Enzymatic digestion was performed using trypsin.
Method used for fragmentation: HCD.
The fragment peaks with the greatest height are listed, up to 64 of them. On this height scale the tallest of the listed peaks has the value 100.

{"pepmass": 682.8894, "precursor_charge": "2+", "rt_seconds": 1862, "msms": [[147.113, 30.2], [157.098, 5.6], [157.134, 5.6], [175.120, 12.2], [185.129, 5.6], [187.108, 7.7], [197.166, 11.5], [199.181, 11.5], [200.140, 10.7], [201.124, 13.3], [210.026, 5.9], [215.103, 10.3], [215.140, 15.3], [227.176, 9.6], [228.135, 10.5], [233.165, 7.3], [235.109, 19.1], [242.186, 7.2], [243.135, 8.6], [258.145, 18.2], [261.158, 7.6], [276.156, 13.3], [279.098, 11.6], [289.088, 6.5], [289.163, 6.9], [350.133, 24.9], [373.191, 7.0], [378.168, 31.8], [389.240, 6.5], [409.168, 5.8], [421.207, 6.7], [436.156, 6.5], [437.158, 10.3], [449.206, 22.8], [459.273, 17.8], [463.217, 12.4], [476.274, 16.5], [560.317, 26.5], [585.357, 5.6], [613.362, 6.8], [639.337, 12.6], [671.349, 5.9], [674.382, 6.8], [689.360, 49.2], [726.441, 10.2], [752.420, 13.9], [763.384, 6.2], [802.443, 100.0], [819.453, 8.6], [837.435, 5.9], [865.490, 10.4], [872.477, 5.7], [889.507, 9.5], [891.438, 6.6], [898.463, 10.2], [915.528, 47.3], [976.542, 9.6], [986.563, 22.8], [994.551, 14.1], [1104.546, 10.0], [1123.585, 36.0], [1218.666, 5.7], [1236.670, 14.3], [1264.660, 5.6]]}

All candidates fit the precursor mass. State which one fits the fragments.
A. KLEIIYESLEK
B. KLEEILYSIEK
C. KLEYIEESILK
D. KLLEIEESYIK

B, KLEEILYSIEK. Compare the matched b and y ions: 11 for A, 15 for B, 6 for C and 7 for D.

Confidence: 0.99
Assigned peaks:
m/z 147.113: y1
m/z 242.186: b2
m/z 258.145: y2-H2O
m/z 276.156: y2
m/z 389.240: y3
m/z 476.274: y4
m/z 613.362: b5
m/z 639.337: y5
m/z 674.382: parent-NH3++
m/z 726.441: b6
m/z 752.420: y6
m/z 872.477: b7-NH3
m/z 889.507: b7
m/z 976.542: b8
m/z 994.551: y8
m/z 1123.585: y9
m/z 1218.666: b10
m/z 1236.670: y10